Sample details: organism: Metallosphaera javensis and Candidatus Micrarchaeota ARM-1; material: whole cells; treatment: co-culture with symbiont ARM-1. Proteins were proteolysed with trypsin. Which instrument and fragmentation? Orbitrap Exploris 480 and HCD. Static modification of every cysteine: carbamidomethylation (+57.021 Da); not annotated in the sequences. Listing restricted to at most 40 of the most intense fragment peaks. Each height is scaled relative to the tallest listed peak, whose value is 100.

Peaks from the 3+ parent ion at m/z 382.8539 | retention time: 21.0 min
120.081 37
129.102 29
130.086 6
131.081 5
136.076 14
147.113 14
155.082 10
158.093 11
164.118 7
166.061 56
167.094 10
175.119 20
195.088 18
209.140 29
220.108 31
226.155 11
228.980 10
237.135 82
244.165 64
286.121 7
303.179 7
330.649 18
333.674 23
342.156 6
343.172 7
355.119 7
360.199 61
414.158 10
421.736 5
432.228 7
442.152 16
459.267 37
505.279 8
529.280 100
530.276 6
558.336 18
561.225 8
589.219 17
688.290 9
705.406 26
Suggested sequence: SCGHFVVGGAR, 99%
Theoretical neutral mass: 1145.5400 Da
Bond coverage: 7 of 10
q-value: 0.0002
Peak labels: y1 (175.12), y3 (303.18), y4 (360.20), y5 (459.27), y6 (558.34), y7 (705.41), y8^2 (421.74), b4 (442.15), b5 (589.22), b6 (688.29), y1-NH3 (158.09), y4-NH3 (343.17), a4 (414.16), a5 (561.23), internal GHF (342.16), internal CGH (355.12), immonium F (120.08)